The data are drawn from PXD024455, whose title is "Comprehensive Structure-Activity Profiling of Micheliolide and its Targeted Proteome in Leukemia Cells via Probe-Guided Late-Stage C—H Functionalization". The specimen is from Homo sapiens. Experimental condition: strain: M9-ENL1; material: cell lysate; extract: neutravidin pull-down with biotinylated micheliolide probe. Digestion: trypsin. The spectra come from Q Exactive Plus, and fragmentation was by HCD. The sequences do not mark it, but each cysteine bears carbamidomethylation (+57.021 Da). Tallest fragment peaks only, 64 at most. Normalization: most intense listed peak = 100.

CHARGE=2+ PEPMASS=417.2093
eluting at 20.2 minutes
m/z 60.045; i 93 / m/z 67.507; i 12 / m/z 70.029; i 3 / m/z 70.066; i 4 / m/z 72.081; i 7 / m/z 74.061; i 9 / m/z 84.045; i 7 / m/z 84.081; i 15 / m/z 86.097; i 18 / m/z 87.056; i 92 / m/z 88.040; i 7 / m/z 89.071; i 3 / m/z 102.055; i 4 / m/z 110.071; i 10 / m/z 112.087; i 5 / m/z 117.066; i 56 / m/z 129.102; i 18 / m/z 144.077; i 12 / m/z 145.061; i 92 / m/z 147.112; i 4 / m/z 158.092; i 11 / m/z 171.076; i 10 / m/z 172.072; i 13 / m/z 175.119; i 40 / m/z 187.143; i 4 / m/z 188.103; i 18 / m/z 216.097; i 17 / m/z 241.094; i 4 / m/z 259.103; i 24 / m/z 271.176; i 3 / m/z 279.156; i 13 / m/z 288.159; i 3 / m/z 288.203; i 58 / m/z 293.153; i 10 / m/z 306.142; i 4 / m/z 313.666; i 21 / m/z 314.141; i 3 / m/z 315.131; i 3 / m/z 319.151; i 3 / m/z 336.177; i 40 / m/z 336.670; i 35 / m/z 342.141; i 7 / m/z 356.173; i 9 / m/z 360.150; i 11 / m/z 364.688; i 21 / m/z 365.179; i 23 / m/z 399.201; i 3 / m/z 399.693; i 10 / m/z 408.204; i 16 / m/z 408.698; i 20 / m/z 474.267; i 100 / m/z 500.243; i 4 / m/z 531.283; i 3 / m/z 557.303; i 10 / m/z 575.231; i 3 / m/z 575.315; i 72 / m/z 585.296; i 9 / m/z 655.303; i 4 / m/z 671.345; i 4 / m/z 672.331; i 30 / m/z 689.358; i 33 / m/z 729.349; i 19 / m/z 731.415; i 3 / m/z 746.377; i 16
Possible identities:
#1 SGNTGELR (near certain, 99%)
Chemical formula: C32H56N12O14
Matched intensity: 85%
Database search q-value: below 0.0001
Source protein: Gamma-interferon-inducible protein 16 (IFI16, Q16666)
Protein's organism: Homo sapiens
Precursor neutral mass: 832.404 Da
Order taken from the database: G5-E6
Interpreted peaks:
y(4) 474.267
a(1) 60.045
b(2) 145.061
immonium N 87.056
y(5) 575.315
y(2) 288.203
a(2) 117.066
y(6)-H2O^2+ 336.177
y(1) 175.119
y(6)-NH3^2+ 336.670
y(6) 689.358
y(6)-NH3 672.331
b(3) 259.103
y(7)-NH3^2+ 365.179
y(7)-H2O^2+ 364.688
p-NH3^2+ 408.698
y(7)-NH3 729.349
immonium L/I 86.097
internal NT-CO 188.103
internal NT 216.097
p-H2O^2+ 408.204
y(7) 746.377
internal GN 172.072
y(5)-H2O^2+ 279.156
internal GN-CO 144.077
y(1)-NH3 158.092
b(4) 360.150
y(5)-H2O 557.303
immonium T 74.061
immonium E-H2O 84.045
b(4)-H2O 342.141
immonium R-NH3 112.087
y(6)-H2O 671.345
immonium E 102.055
b(3)-H2O 241.094
y(5)^2+ 288.159
y(2)-NH3 271.176